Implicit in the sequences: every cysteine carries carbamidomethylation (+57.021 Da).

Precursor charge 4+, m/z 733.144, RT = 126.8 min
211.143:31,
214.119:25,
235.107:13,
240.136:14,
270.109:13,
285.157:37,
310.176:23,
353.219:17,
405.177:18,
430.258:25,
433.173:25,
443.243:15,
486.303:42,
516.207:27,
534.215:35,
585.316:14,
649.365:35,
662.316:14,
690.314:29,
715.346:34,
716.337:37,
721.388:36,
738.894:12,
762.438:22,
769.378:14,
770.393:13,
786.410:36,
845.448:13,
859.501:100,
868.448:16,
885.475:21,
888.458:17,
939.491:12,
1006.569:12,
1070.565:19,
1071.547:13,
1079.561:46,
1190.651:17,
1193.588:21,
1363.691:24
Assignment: DFKPIANVANVANVIAVNPNFPAKDYK
ID confidence: 90%
Mods: none | Chemical formula: C135H209N35O38 | Intensity explained: 42% | Cleavages seen: 12 of 26 | From protein: Extra-cytoplasmic Solute Receptor protein (bug, Q1LR19) | Protein's organism: Cupriavidus metallidurans | Measured neutral mass: 2928.547 Da | Order taken from the database: D1-N7, A9-N10, N13-V14, A16-V17, P19-N20, P22-D25, Y26-K27
Annotation: 235.107 (a2+); 285.157 (int ANV); 310.176 (y2+); 443.243 (b8++); 486.303 (int FKPI); 585.316 (b11++); 721.388 (y6+); 738.894 (y13++); 769.378 (b7-NH3+); 786.410 (b7+); 845.448 (y15++); 868.448 (y7+); 885.475 (b8+); 939.491 (b9-NH3+); 1070.565 (b10+); 1079.561 (y9+); 1193.588 (y10+); 1363.691 (y12+)

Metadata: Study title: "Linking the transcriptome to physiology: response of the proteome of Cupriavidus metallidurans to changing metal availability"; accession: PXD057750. The sample material stems from Cupriavidus metallidurans CH34. The sample: medium: Tris-buffered mineral salt medium with sodium gluconate. The peptides come from proteins digested with trypsin. Instrument and fragmentation method: Orbitrap Exploris 480, HCD.